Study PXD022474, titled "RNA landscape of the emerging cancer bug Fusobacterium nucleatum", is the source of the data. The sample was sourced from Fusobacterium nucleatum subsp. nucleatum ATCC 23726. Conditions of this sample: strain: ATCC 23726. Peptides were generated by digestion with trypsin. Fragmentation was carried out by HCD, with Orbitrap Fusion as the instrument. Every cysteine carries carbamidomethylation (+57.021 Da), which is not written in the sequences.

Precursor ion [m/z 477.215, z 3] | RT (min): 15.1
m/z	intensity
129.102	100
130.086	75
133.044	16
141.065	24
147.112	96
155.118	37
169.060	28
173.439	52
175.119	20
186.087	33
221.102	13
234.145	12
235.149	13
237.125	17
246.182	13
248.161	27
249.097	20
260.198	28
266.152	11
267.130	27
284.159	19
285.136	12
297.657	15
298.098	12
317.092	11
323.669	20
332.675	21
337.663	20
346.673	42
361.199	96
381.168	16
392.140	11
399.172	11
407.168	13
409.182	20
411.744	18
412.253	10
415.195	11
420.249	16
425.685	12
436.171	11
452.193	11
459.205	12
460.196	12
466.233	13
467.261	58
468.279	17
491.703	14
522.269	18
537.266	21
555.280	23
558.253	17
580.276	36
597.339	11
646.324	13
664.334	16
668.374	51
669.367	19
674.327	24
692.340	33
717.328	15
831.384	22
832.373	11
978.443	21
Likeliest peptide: ANEHFNHCSSVK
Confidence: 99%
PTMs: only the fixed ones
Calculated monoisotopic mass: 1428.6204 Da
Bond coverage: 9 of 11
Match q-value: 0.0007
Interpreted peaks: y1-H2O = 129.102, y1-NH3 = 130.086, imm(C(cam)) = 133.044, y1 = 147.112, b2-NH3 = 169.060, b2 = 186.087, y2 = 246.182, b3-NH3 = 298.098, y4 = 420.249, b7²⁺ = 425.685, b4 = 452.193, y9²⁺ = 558.253, y5 = 580.276, y6 = 717.328, y7 = 831.384, y8 = 978.443